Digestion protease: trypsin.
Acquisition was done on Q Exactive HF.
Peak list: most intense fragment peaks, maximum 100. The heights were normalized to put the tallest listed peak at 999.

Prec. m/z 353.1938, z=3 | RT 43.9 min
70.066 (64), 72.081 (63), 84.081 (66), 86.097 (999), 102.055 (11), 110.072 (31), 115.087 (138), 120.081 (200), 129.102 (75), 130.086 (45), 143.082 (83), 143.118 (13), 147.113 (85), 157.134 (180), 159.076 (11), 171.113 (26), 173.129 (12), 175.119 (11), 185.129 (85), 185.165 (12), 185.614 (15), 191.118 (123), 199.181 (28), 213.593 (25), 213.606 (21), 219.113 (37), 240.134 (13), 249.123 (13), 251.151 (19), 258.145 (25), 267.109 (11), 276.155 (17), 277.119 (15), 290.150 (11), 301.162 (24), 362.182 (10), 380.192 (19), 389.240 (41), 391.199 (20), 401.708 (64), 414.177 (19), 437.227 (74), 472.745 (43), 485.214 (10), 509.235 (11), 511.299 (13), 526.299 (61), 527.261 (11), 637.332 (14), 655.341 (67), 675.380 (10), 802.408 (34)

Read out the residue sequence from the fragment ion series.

The precursor at m/z 353.1938 with charge 3+ has a neutral mass of 1056.560 Da.

Here is the y series, read from the C-terminus and starting from water plus a proton (19.018):
y1 147.113: +128.095 = K
y2 276.155: +129.042 = E
y3 389.240: +113.085 = L/I
y4 526.299: +137.059 = H
y5 655.341: +129.042 = E
y6 802.408: +147.067 = F
Spacing between the final y ion and MH+: 255.16 = possibly R + V

So far the sequence reads [gap 255.16]FEHLEK, with masses in place of the unread parts. Each L may be isoleucine.

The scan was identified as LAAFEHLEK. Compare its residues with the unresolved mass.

255.16 = LAA (calculated 255.158)
The peptide's calculated mass is 1056.560 Da.

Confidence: 0.99
Labelled peaks: imm K-NH3 at 84.081, imm L/I at 86.097, imm E at 102.055, imm H at 110.072, int AA-CO at 115.087, imm F at 120.081, y1-H2O at 129.102, y1-NH3 at 130.086, int AA at 143.082, y1 at 147.113, a2 at 157.134, b2 at 185.129, int AF-CO at 191.118, int AF at 219.113, int FE-CO at 249.123, int HL at 251.151, y2-H2O at 258.145, int EH at 267.109, y2 at 276.155, int FE at 277.119, int AAF at 290.150, int EHL-H2O at 362.182, int EHL at 380.192, y3 at 389.240, y6^2+ at 401.708, int FEH at 414.177, y7^2+ at 437.227, y8^2+ at 472.745, int AFEH at 485.214, int EHLE at 509.235, y4 at 526.299, int FEHL at 527.261, y5-H2O at 637.332, y5 at 655.341, y6 at 802.408